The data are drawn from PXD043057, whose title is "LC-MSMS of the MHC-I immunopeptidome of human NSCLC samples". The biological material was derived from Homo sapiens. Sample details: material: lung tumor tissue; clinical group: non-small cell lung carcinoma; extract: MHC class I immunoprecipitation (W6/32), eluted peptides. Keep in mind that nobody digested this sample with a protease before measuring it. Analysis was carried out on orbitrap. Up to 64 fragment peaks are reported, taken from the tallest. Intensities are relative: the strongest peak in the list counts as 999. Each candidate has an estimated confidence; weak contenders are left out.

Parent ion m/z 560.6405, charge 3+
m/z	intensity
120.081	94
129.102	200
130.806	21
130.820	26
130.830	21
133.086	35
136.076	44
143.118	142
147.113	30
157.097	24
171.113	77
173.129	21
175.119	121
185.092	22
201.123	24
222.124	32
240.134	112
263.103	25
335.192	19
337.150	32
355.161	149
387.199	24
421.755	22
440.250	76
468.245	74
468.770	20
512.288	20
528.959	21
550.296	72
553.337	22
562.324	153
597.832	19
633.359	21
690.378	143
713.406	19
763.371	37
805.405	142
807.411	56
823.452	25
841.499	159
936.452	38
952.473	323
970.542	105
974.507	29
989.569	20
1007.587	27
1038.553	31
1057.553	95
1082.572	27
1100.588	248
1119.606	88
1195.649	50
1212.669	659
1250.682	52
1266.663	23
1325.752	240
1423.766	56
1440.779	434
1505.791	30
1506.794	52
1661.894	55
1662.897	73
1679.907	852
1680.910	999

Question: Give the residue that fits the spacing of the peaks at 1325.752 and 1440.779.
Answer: With a residue mass of 115.027, aspartate (D) matches the gap of 115.027.

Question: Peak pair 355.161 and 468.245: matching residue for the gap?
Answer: Subtraction gives 113.084, which matches the residue mass of leucine or isoleucine (L/I) (113.084).

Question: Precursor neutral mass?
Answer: 1678.900 Da. Working: subtract the proton mass 1.00728 from the m/z, then multiply by 3.

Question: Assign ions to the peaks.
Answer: 175.119 -> y1 +R, 387.199 -> y3 +PD, 713.406 -> y6 +RAV, 841.499 -> y7 +K, 970.542 -> y8 +E, 550.296 -> y9²⁺ +E, 1212.669 -> y10 +L, 1325.752 -> y11 +I, 1440.779 -> y12 +D, 240.134 -> b2 +(-17.03)-QK, 355.161 -> b3 +D, 468.245 -> b4 +I, 597.832 -> b10²⁺, 1505.791 -> b13 +VPD, 1195.649 -> y10-NH3, 222.124 -> b2-H2O, 337.150 -> b3-H2O, 440.250 -> a4, 1679.907 -> parent, 1506.794 -> b13 iso1, 1680.910 -> parent iso1

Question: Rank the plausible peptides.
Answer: (-17.03)-QKDILEEKRAVPDR
Reliability: 99%
Alternative assignments: none close

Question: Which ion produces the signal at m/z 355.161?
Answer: For m/z 355.161, the assignment is b3: the first 3 residues (QKD), charge 1+.